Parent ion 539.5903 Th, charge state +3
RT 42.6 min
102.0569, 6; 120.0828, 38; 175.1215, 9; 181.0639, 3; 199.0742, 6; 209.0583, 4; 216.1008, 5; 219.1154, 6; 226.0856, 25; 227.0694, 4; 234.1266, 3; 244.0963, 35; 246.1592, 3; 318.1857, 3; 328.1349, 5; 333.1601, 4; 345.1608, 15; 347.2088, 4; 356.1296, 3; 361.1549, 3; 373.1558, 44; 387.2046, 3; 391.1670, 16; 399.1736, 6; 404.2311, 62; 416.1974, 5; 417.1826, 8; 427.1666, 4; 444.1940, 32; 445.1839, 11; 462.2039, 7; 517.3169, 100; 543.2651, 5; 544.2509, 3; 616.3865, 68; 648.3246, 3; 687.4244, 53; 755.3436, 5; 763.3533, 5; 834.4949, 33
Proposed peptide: RPGEEEGVDYYFR
Chance of being right: 0.90
PTMs: none
Elemental formula: C72H101N19O24
Share of listed intensity explained: 9%
Bond coverage: 4 of 12
Protein: Guanylate kinase (gmk, A0A1D2LYA5)
Residues: 45-57
Species: Brochothrix thermosphacta
Residues the ladder does not order: R1-G7, Y10-F12
What each peak is:
102.0569, 6 none; 120.0828, 38 imm(F); 175.1215, 9 y1; 181.0639, 3 none; 199.0742, 6 none; 209.0583, 4 none; 216.1008, 5 none; 219.1154, 6 none; 226.0856, 25 none; 227.0694, 4 none; 234.1266, 3 none; 244.0963, 35 none; 246.1592, 3 none; 318.1857, 3 none; 328.1349, 5 none; 333.1601, 4 none; 345.1608, 15 none; 347.2088, 4 none; 356.1296, 3 none; 361.1549, 3 none; 373.1558, 44 none; 387.2046, 3 none; 391.1670, 16 none; 399.1736, 6 none; 404.2311, 62 none; 416.1974, 5 none; 417.1826, 8 none; 427.1666, 4 none; 444.1940, 32 none; 445.1839, 11 none; 462.2039, 7 none; 517.3169, 100 none; 543.2651, 5 none; 544.2509, 3 none; 616.3865, 68 none; 648.3246, 3 y4; 687.4244, 53 none; 755.3436, 5 b7; 763.3533, 5 y5; 834.4949, 33 none

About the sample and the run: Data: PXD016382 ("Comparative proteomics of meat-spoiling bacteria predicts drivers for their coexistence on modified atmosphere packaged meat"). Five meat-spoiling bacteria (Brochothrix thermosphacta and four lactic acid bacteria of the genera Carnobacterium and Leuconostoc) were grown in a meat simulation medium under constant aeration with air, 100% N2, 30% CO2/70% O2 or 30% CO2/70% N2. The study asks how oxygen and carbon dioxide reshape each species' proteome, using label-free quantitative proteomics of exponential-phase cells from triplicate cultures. Sample details: material: bacterial cells; medium: meat simulation medium; time: exponential growth phase. The enzyme used for digestion was trypsin. Mass spectrometer: Q Exactive HF-X. Fragmentation method: HCD.